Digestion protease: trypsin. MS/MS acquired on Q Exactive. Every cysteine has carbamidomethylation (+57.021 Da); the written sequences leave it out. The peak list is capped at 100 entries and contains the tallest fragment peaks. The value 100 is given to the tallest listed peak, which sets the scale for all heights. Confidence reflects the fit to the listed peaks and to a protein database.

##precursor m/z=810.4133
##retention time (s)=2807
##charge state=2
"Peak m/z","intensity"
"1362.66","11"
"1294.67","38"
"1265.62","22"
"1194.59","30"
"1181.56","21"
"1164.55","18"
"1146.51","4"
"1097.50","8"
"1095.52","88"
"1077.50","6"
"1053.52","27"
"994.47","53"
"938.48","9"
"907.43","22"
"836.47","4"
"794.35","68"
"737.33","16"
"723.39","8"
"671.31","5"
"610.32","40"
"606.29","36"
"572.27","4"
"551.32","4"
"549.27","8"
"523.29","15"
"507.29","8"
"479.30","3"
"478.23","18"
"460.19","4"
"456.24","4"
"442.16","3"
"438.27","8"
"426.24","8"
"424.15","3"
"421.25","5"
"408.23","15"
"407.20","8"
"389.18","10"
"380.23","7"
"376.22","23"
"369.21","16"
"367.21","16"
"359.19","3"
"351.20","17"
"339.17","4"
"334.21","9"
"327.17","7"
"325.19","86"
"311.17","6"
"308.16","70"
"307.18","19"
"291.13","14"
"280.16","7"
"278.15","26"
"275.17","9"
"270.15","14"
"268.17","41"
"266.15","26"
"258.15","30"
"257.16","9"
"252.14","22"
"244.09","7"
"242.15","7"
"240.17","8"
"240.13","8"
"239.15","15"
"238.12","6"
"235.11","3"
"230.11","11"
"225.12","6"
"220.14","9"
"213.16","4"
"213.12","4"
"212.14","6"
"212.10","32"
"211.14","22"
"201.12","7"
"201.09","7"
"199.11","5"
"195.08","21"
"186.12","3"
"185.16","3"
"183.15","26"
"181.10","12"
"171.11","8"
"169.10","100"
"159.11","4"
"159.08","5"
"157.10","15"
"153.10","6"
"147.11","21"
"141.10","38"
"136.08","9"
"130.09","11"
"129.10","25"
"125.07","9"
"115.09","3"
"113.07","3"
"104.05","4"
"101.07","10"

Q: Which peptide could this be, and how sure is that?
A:
1. VGTPAVTSLGMGAAEMK: 99%

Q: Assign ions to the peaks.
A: 1095.52 = y11, 794.35 = y8, 994.47 = y10, 268.17 = PAV internal, 606.29 = y6, 1194.59 = y12, 258.15 = b3, 278.15 = y2, 129.10 = a2, 1265.62 = y13, 252.14 = TPA-H2O internal, 907.43 = y9, 147.11 = y1, 478.23 = y4, 369.21 = TPAV internal, 737.33 = y7, 408.23 = b5-H2O, 157.10 = b2, 270.15 = TPA internal, 130.09 = y1-NH3, 389.18 = y3-H2O, 507.29 = b6-H2O, 407.20 = y3, 549.27 = y5, 240.13 = b3-H2O, 426.24 = b5, 327.17 = GTPA internal, 1077.50 = y11-H2O, 104.05 = immonium M, 456.24 = PAVTS internal, 359.19 = AVTS internal